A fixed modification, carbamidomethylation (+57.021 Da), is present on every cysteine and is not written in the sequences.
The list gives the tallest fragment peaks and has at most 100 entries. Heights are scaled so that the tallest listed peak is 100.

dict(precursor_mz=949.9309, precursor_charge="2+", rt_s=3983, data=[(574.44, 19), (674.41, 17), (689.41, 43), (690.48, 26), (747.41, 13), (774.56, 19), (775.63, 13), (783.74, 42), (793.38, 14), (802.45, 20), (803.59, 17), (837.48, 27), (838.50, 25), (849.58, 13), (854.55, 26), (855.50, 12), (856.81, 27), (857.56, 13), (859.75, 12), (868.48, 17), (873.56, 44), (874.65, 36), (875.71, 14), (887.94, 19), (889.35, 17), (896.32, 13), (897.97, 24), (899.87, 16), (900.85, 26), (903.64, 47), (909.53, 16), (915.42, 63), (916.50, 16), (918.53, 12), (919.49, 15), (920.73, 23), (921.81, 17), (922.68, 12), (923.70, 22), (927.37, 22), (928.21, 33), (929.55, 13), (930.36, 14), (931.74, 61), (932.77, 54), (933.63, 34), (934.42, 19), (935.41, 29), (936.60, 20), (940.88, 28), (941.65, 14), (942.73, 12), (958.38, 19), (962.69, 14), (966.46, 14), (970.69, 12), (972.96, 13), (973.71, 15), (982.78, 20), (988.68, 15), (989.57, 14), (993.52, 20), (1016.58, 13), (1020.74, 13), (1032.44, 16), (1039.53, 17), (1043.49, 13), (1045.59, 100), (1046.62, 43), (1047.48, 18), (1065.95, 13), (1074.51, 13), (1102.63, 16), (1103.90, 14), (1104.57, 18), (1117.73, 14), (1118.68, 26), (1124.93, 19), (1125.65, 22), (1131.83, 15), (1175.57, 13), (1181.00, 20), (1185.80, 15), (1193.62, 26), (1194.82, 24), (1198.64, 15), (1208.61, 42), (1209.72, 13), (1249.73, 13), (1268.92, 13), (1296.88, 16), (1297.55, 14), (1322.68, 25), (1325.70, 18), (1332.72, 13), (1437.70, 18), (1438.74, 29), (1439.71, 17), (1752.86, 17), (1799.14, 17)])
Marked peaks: 574.44 = y5+, 689.41 = y6+ +D, 802.45 = y7+ +I, 873.56 = y8+ +A, 988.68 = y9+ +D, 1045.59 = y10+ +G, 1208.61 = y11+ +Y, 1322.68 = y12+ +N, 1437.70 = y13+ +D, 783.74 = y14++ +Q, 854.55 = b6+, 1325.70 = b11+, 1752.86 = b15+, 674.41 = b5-NH3+, 837.48 = b6-NH3+, 1046.62 = y10+ iso1, 1209.72 = y11+ iso1
Call: WFQDNYGDAIDNALEK 99%
Mods: none | Molecular formula: C85H119N21O29 | Calculated mass: 1897.8483 Da | Backbone bonds with an ion: 11 of 15 | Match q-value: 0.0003 | Measured neutral mass: 1897.847 Da | Stretches of unproven order: W1-F2, N12-E15

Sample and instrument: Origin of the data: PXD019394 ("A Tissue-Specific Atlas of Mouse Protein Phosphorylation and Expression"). In terms of species, the sample is from Mus musculus. Peptides were produced with trypsin as the protease. Instrument: LTQ Orbitrap; fragmentation: CID. MS2 resolution: low (0.5 m/z tolerance).